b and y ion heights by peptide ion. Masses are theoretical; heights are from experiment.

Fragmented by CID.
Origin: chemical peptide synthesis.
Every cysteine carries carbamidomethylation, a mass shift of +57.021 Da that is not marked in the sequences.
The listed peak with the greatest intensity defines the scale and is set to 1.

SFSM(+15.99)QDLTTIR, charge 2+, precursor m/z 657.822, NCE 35
235.108 : 0.06 <b2> / 288.203 : 0.06 <y2> / 302.195 : 0.01 <y5²⁺> / 322.140 : 0.02 <b3> / 389.251 : 0.24 <y3> /
423.738 : 0.01 <y7²⁺> / 469.175 : 0.03 <b4> / 490.298 : 0.38 <y4> / 497.255 : 0.10 <y8²⁺> / 540.771 : 1.00 <y9²⁺> /
597.234 : 0.05 <b5> / 603.382 : 0.13 <y5> / 614.306 : 0.06 <y10²⁺> / 712.261 : 0.06 <b6> / 718.409 : 0.20 <y6> /
825.345 : 0.11 <b7> / 846.468 : 0.30 <y7> / 926.392 : 0.08 <b8> / 993.503 : 0.07 <y8> / 1027.440 : 0.02 <b9> /
1080.535 : 0.20 <y9> / 1140.524 : 0.05 <b10>

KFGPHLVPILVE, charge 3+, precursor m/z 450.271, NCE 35
148.060 : 0.22 <y1> / 167.100 : 0.01 <b3²⁺> / 247.129 : 0.12 <y2> / 276.171 : 0.01 <b2> / 284.156 : 0.01 <b5²⁺> /
340.698 : 0.01 <b6²⁺> / 360.213 : 0.06 <y3> / 390.232 : 0.01 <b7²⁺> / 430.245 : 0.01 <b4> / 438.758 : 0.01 <b8²⁺> /
460.284 : 0.01 <y8²⁺> / 473.297 : 0.01 <y4> / 495.300 : 0.04 <b9²⁺> / 537.321 : 0.01 <y10²⁺> / 551.842 : 0.60 <b10²⁺> /
567.304 : 0.01 <b5> / 570.350 : 0.01 <y5> / 601.376 : 1.00 <b11²⁺> / 610.856 : 0.01 <y11²⁺> / 669.418 : 0.01 <y6> /
680.388 : 0.01 <b6> / 779.456 : 0.01 <b7> / 782.502 : 0.01 <y7> / 876.509 : 0.01 <b8> / 989.593 : 0.01 <b9> /
1073.635 : 0.01 <y10> / 1102.677 : 0.01 <b10>

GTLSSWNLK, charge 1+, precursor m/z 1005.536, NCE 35
359.193 : 0.04 <b4> / 374.240 : 0.59 <y3> / 446.225 : 0.08 <b5> / 560.319 : 0.83 <y4> / 632.304 : 0.09 <b6> /
647.351 : 0.87 <y5> / 734.383 : 1.00 <y6> / 746.347 : 0.24 <b7> / 847.467 : 0.52 <y7> / 859.431 : 0.90 <b8> /
948.515 : 0.12 <y8>

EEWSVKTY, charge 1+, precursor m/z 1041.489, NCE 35
411.224 : 0.30 <y3> / 445.172 : 0.07 <b3> / 510.292 : 0.08 <y4> / 532.204 : 0.07 <b4> / 597.324 : 0.06 <y5> /
631.272 : 0.22 <b5> / 759.367 : 0.10 <b6> / 783.404 : 0.26 <y6> / 860.415 : 1.00 <b7> / 912.446 : 0.08 <y7>

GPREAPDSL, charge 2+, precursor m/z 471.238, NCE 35
132.102 : 0.01 <y1> / 155.081 : 0.01 <b2> / 219.134 : 0.19 <y2> / 304.661 : 0.03 <b6²⁺> / 311.183 : 0.04 <b3> /
334.161 : 0.02 <y3> / 362.175 : 0.08 <b7²⁺> / 405.691 : 1.00 <b8²⁺> / 431.214 : 0.42 <y4> / 440.225 : 0.04 <b4> /
442.727 : 0.01 <y8²⁺> / 502.251 : 0.02 <y5> / 511.262 : 0.63 <b5> / 608.315 : 0.04 <b6> / 631.293 : 0.01 <y6> /
723.342 : 0.40 <b7> / 787.394 : 0.01 <y7> / 810.374 : 0.20 <b8>

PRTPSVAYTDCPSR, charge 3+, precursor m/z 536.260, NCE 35
175.119 : 0.03 <y1> / 178.108 : 0.01 <b3²⁺> / 180.106 : 0.01 <y3²⁺> / 254.161 : 0.01 <b2> / 260.121 : 0.31 <y4²⁺> /
262.151 : 0.03 <y2> / 270.150 : 0.02 <b5²⁺> / 317.634 : 0.04 <y5²⁺> / 319.685 : 0.09 <b6²⁺> / 355.203 : 0.32 <b7²⁺> /
355.209 : 0.32 <b3> / 359.204 : 0.32 <y3> / 368.158 : 0.20 <y6²⁺> / 436.735 : 0.35 <b8²⁺> / 449.690 : 0.41 <y7²⁺> /
452.262 : 0.03 <b4> / 485.208 : 0.16 <y8²⁺> / 487.259 : 0.59 <b9²⁺> / 519.234 : 0.46 <y4> / 539.294 : 0.02 <b5> /
544.772 : 0.15 <b10²⁺> / 578.259 : 0.01 <y10²⁺> / 624.788 : 0.18 <b11²⁺> / 626.785 : 0.04 <y11²⁺> / 634.261 : 0.51 <y5> /
638.362 : 0.30 <b6> / 673.314 : 0.06 <b12²⁺> / 677.309 : 0.03 <y12²⁺> / 709.399 : 0.52 <b7> / 716.830 : 0.08 <b13²⁺> /
735.309 : 0.49 <y6> / 755.359 : 1.00 <y13²⁺> / 872.462 : 0.15 <b8> / 898.372 : 0.16 <y7> / 969.409 : 0.02 <y8> /
973.510 : 0.02 <b9> / 1088.537 : 0.02 <b10> / 1155.510 : 0.01 <y10> / 1248.568 : 0.01 <b11> / 1252.563 : 0.01 <y11>

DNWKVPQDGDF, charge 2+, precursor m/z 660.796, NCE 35
230.077 : 0.03 <b2> / 281.113 : 0.01 <y2> / 322.164 : 0.01 <b5²⁺> / 338.135 : 0.01 <y3> / 416.156 : 0.12 <b3> /
453.162 : 0.04 <y4> / 453.222 : 0.04 <y8²⁺> / 492.233 : 0.01 <b8²⁺> / 544.251 : 0.18 <b4> / 546.261 : 0.06 <y9²⁺> /
578.257 : 0.11 <b10²⁺> / 581.220 : 0.02 <y5> / 603.283 : 0.02 <y10²⁺> / 643.320 : 0.86 <b5> / 678.273 : 1.00 <y6> /
740.373 : 0.03 <b6> / 777.341 : 0.32 <y7> / 868.431 : 0.09 <b7> / 905.436 : 0.18 <y8> / 983.458 : 0.04 <b8> /
1040.480 : 0.02 <b9> / 1091.516 : 0.08 <y9> / 1155.506 : 0.03 <b10> / 1205.559 : 0.01 <y10>

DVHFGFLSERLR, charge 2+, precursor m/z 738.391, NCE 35
215.103 : 0.01 <b2> / 288.203 : 0.03 <y2> / 352.162 : 0.06 <b3> / 352.164 : 0.06 <b6²⁺> / 387.235 : 0.01 <y6²⁺> /
444.304 : 0.06 <y3> / 452.222 : 0.01 <b8²⁺> / 489.280 : 0.01 <y8²⁺> / 499.230 : 0.02 <b4> / 556.251 : 0.02 <b5> /
562.814 : 0.04 <y9²⁺> / 573.347 : 0.01 <y4> / 594.793 : 0.01 <b10²⁺> / 631.344 : 0.11 <y10²⁺> / 651.336 : 0.02 <b11²⁺> /
660.379 : 0.03 <y5> / 680.878 : 1.00 <y11²⁺> / 703.320 : 0.03 <b6> / 773.463 : 0.02 <y6> / 816.404 : 0.02 <b7> /
903.436 : 0.02 <b8> / 920.531 : 0.01 <y7> / 977.553 : 0.04 <y8> / 1032.479 : 0.03 <b9> / 1124.621 : 0.03 <y9> /
1188.580 : 0.02 <b10> / 1261.680 : 0.01 <y10> / 1301.664 : 0.04 <b11>

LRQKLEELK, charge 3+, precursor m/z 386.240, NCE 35
147.113 : 0.22 <y1> / 195.123 : 0.02 <y3²⁺> / 260.197 : 0.93 <y2> / 263.677 : 0.07 <b4²⁺> / 270.192 : 0.18 <b2> /
316.187 : 0.27 <y5²⁺> / 320.219 : 0.63 <b5²⁺> / 380.234 : 0.41 <y6²⁺> / 384.740 : 0.01 <b6²⁺> / 389.239 : 0.01 <y3> /
398.251 : 0.09 <b3> / 444.263 : 0.02 <y7²⁺> / 449.261 : 1.00 <b7²⁺> / 505.803 : 0.55 <b8²⁺> / 518.282 : 0.40 <y4> /
522.314 : 0.05 <y8²⁺> / 526.346 : 0.38 <b4> / 631.366 : 0.18 <y5> / 639.430 : 0.05 <b5> / 759.461 : 0.01 <y6> /
768.473 : 0.04 <b6> / 897.515 : 0.01 <b7>

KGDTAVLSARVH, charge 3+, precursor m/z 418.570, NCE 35
128.076 : 0.01 <y2²⁺> / 151.079 : 0.01 <b3²⁺> / 156.077 : 0.16 <y1> / 186.124 : 0.01 <b2> / 206.127 : 0.01 <y3²⁺> /
237.121 : 0.01 <b5²⁺> / 241.645 : 0.03 <y4²⁺> / 255.145 : 0.03 <y2> / 285.161 : 0.37 <y5²⁺> / 286.656 : 0.02 <b6²⁺> /
301.151 : 0.02 <b3> / 341.703 : 0.56 <y6²⁺> / 343.198 : 0.05 <b7²⁺> / 386.714 : 0.06 <b8²⁺> / 391.238 : 0.07 <y7²⁺> /
402.198 : 0.04 <b4> / 411.246 : 0.10 <y3> / 422.232 : 0.01 <b9²⁺> / 473.235 : 0.22 <b5> / 477.280 : 0.06 <y9²⁺> /
482.283 : 0.29 <y4> / 500.283 : 0.16 <b10²⁺> / 534.793 : 0.05 <y10²⁺> / 549.817 : 0.26 <b11²⁺> / 563.304 : 0.43 <y11²⁺> /
569.315 : 1.00 <y5> / 572.304 : 0.64 <b6> / 682.399 : 0.28 <y6> / 685.388 : 0.12 <b7> / 772.420 : 0.01 <b8> /
781.468 : 0.02 <y7> / 843.457 : 0.01 <b9> / 852.505 : 0.01 <y8> / 953.553 : 0.01 <y9> / 999.558 : 0.01 <b10>

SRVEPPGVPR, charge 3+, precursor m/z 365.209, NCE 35
136.589 : 0.01 <y2²⁺> / 172.108 : 0.01 <b3²⁺> / 175.119 : 0.02 <y1> / 186.124 : 0.01 <y3²⁺> / 236.629 : 0.06 <b4²⁺> /
244.140 : 0.02 <b2> / 263.161 : 0.28 <y5²⁺> / 272.172 : 0.34 <y2> / 285.156 : 0.63 <b5²⁺> / 311.687 : 1.00 <y6²⁺> /
333.682 : 0.62 <b6²⁺> / 343.209 : 0.02 <b3> / 371.240 : 0.04 <y3> / 376.208 : 0.01 <y7²⁺> / 411.727 : 0.39 <b8²⁺> /
425.743 : 0.01 <y8²⁺> / 428.262 : 0.56 <y4> / 460.253 : 0.01 <b9²⁺> / 472.251 : 0.64 <b4> / 525.314 : 0.50 <y5> /
569.304 : 0.23 <b5> / 622.367 : 0.03 <y6> / 723.378 : 0.03 <b7> / 822.447 : 0.01 <b8>